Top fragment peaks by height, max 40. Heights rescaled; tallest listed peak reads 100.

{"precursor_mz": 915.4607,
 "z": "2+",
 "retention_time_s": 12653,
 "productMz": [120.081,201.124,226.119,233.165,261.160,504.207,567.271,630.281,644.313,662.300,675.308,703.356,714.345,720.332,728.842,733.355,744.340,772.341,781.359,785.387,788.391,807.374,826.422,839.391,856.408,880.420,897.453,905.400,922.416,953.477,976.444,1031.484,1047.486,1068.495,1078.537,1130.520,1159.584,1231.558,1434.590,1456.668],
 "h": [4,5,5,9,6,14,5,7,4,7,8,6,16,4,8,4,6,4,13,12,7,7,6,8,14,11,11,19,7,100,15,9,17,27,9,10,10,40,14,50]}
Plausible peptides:
- FILPQYDPAAFEQYK: 0.99
Precursor error: +1.8 ppm | Bond coverage: 9 of 14 | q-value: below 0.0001 | Species: Toxoplasma gondii
Assignments: 567.271 -> y4 | 714.345 -> y5 | 785.387 -> y6 | 856.408 -> y7 | 953.477 -> y8 | 1068.495 -> y9 | 1231.558 -> y10 | 1456.668 -> y12 | 728.842 -> y12^2 | 261.160 -> b2 | 839.391 -> y7-NH3 | 720.332 -> y12-NH3^2 | 233.165 -> a2 | 226.119 -> PQ internal | 504.207 -> PQYD internal | 120.081 -> imm. F

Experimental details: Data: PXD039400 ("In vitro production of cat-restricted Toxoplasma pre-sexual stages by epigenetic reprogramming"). Species listed for the study: Homo sapiens and Toxoplasma gondii RH. The sample: strain: RH AP2XII-1 mAID / AP2XI-2 mAID; material: infected human foreskin fibroblast cells; genotype: AP2XII-1 and AP2XI-2 conditional double knockdown (auxin-inducible degron); treatment: indole-3-acetic acid (AP2 depletion); time: 48 h; medium: DMEM with 10% fetal bovine serum. The enzyme used for digestion was trypsin. Instrument = Q Exactive HF.